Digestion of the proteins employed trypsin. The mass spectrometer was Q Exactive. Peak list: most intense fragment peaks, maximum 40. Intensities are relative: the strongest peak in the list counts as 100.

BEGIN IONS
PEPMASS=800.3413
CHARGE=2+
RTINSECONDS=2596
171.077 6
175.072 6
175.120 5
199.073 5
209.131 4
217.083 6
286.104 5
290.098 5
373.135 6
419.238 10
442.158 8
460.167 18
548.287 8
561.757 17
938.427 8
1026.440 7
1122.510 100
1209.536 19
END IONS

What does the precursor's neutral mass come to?
1598.668 Da, i.e. (m/z − 1.00728) × 2.

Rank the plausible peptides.
SSDTSPSSTSDEPFR (confidence 0.99)

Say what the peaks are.
175.072 b2; 175.120 y1; 199.073 internal DT-H2O; 217.083 internal DT; 290.098 b3; 373.135 b4-H2O; 419.238 y3; 460.167 b5-H2O; 548.287 y4; 561.757 y10^2; 938.427 y8; 1122.510 y10; 1209.536 y11

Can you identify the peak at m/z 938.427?
m/z 938.427 = y8; the last 8 residues (STSDEPFR), charge 1+.

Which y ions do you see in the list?
y1, y3, y4, y8, y10 and y11.

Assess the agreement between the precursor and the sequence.
The deviation from the calculated m/z of 800.3421 is -1.0 ppm.

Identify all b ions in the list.
b2 and b3.